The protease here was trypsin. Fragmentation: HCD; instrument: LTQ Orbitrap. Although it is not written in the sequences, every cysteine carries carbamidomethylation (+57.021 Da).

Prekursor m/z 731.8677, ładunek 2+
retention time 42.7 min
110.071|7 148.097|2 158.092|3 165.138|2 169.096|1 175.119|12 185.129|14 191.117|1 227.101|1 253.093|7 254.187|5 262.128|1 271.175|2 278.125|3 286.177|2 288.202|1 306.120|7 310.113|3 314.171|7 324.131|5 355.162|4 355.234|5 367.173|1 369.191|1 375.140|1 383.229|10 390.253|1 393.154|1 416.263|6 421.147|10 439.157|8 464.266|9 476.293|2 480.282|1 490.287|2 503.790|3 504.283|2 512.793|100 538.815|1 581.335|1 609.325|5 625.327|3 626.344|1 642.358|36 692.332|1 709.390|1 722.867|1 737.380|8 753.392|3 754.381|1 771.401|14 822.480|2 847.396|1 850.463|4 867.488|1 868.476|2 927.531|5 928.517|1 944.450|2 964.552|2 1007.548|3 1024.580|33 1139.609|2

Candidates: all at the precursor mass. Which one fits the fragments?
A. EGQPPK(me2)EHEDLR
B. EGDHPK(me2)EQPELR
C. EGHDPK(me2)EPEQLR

EGHDPK(me2)EPEQLR, option C. The counts of b and y ions that match are 2 for A, 10 for B and 13 for C.

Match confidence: fairly confident, 90%
Peak assignments: 175.119 is y1, 288.202 is y2, 416.263 is y3, 642.358 is y5, 771.401 is y6, 927.531 is y7, 464.266 is y7++, 1024.580 is y8, 512.793 is y8++, 1139.609 is y9, 324.131 is b3, 439.157 is b4, 692.332 is b6, 158.092 is y1-NH3, 271.175 is y2-NH3, 625.327 is y5-NH3, 753.392 is y6-H2O, 754.381 is y6-NH3, 1007.548 is y8-NH3, 503.790 is y8-H2O++, 504.283 is y8-NH3++, 306.120 is b3-H2O, 421.147 is b4-H2O, 722.867 is prec-H2O++, 227.101 is EP internal, 253.093 is HD internal, 254.187 is PK(me2) internal, 286.177 is K(me2)E internal, 310.113 is GHD internal, 355.162 is PEQ internal, 383.229 is PK(me2)E internal, 480.282 is PK(me2)EP internal, 609.325 is PK(me2)EPE internal, 737.380 is PK(me2)EPEQ internal, 110.071 is imm(H)